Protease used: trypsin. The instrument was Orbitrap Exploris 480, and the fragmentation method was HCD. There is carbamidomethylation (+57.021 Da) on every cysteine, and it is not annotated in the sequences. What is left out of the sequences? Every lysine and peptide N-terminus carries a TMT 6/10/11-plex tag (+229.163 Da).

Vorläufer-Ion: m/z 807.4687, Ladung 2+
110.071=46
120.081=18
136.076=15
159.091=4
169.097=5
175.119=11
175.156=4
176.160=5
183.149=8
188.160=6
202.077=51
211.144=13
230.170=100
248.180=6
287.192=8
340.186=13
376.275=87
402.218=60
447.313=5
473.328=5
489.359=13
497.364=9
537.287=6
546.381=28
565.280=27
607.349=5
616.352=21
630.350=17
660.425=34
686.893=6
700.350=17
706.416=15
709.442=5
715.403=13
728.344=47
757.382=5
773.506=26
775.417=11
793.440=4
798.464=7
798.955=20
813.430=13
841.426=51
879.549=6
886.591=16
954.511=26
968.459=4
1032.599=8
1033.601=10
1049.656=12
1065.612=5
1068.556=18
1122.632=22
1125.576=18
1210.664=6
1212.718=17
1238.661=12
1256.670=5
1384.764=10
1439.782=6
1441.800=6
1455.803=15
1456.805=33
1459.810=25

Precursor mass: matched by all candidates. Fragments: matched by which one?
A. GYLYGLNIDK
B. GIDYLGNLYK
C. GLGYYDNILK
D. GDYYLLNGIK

Answer: D
Per candidate, the matched b and y ions number 3 for A, 3 for B, 5 for C and 17 for D.

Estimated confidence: 0.99
Peak identities: 136.076 is immonium Y; 230.170 is whole tag; 287.192 is b1; 376.275 is y1; 402.218 is b2; 489.359 is y2; 537.287 is a3; 546.381 is y3; 565.280 is b3; 660.425 is y4; 700.350 is a4; 728.344 is b4; 773.506 is y5; 798.464 is precursor-H2O 2+; 798.955 is precursor-NH3 2+; 813.430 is a5; 841.426 is b5; 886.591 is y6; 954.511 is b6; 1049.656 is y7; 1068.556 is b7; 1125.576 is b8; 1210.664 is a9; 1212.718 is y8; 1238.661 is b9